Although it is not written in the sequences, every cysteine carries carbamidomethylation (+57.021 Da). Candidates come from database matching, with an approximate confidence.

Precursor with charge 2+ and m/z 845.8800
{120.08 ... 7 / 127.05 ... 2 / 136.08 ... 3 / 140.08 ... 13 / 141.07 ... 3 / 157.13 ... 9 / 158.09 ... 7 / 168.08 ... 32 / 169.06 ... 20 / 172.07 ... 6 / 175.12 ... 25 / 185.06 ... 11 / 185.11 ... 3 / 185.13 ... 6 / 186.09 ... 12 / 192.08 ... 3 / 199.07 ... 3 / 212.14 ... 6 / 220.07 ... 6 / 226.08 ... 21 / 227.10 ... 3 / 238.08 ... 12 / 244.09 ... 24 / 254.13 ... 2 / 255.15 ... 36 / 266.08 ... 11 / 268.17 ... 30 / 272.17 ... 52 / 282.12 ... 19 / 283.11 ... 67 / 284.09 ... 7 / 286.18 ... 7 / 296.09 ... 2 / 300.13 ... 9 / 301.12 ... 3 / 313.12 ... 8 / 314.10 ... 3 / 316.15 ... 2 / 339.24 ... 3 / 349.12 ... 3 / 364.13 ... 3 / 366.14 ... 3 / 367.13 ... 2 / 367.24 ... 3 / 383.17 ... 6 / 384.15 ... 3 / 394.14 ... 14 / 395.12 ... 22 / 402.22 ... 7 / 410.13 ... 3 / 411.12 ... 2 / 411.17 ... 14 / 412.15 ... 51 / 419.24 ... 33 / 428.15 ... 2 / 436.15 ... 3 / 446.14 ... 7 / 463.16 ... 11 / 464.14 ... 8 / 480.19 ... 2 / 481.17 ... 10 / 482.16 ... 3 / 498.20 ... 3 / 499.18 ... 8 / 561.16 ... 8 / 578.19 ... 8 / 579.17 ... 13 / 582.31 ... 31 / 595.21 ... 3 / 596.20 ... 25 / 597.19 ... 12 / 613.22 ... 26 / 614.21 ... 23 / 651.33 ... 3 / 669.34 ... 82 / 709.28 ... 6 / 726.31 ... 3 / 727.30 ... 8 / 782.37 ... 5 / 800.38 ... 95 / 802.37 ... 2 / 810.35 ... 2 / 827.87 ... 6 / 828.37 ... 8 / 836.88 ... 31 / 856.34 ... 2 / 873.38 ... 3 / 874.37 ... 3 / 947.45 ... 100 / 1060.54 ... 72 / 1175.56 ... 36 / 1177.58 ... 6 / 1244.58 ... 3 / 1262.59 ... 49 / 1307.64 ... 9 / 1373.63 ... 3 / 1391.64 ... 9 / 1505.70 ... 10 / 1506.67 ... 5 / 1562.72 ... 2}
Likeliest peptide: QGNESDLFMSYFPR
Chance of being right: 99%
Other contenders: none in contention
Modifications: none | Precursor mass error: -0.2 ppm | Intensity explained: 73% | Protein: Macrophage-capping protein (CAPG, P40121) | Position in protein: 99-112 | Observed mass: 1689.745 Da | Order taken from the database: none
Fragment matches: imm. F = 120.08, imm. Y = 136.08, a2 = 158.09, b2-H2O = 168.08, b2-NH3 = 169.06, int GN = 172.07, y1 = 175.12, b2 = 186.09, int NE-H2O = 226.08, int NE = 244.09, y2-NH3 = 255.15, y2 = 272.17, b3-H2O = 282.12, b3-NH3 = 283.11, b3 = 300.13, int GNE = 301.12, int SDL = 316.15, y3-NH3 = 402.22, b4-H2O = 411.17, b4-NH3 = 412.15, y3 = 419.24, b5-H2O = 498.20, b5-NH3 = 499.18, y4 = 582.31, b6-H2O = 613.22, b6-NH3 = 614.21, y5-H2O = 651.33, y5 = 669.34, b7-H2O = 726.31, b7-NH3 = 727.30, y6-H2O = 782.37, y6 = 800.38, precursor-H2O(2+) = 836.88, b8-H2O = 873.38, y7 = 947.45, y8 = 1060.54, y9 = 1175.56, y10-H2O = 1244.58, y10 = 1262.59, y11-H2O = 1373.63, y11 = 1391.64, y13 = 1562.72

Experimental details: The sample comes from Homo sapiens. Fragmentation method: HCD.